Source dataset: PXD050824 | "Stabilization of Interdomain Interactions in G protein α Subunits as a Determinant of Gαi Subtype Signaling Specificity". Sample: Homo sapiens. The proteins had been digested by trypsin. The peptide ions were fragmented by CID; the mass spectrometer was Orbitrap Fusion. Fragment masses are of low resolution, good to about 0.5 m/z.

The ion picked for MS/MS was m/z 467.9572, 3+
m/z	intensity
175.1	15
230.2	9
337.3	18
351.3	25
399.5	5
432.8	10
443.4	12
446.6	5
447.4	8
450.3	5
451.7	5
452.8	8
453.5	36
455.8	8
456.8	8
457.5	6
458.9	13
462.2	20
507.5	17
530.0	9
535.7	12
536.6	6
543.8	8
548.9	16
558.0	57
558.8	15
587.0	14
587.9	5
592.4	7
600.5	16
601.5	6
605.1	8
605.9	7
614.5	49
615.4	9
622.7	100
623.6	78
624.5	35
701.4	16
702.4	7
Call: [TMT6plex]-NK[TMT6plex]PSQTIR (high)
Matched intensity: 33%
Bond coverage: 5 of 7
Protein match: Glutamine and serine-rich protein 1 (QSER1, Q2KHR3)
Residues: 1448-1455
Neutral mass: 1400.850 Da
Residues the ladder does not order: K2-S4
Marked peaks: 558.0 [b6++] | 614.5 [b7++] | 351.3 [y6++ or b2++] | 462.2 [prec-H2O+++] | 507.5 [b5++] | 701.4 [y6+ or b2+] | 548.9 [b6-H2O++] | 175.1 [y1+] | 443.4 [b4++] | 530.0 [y7++]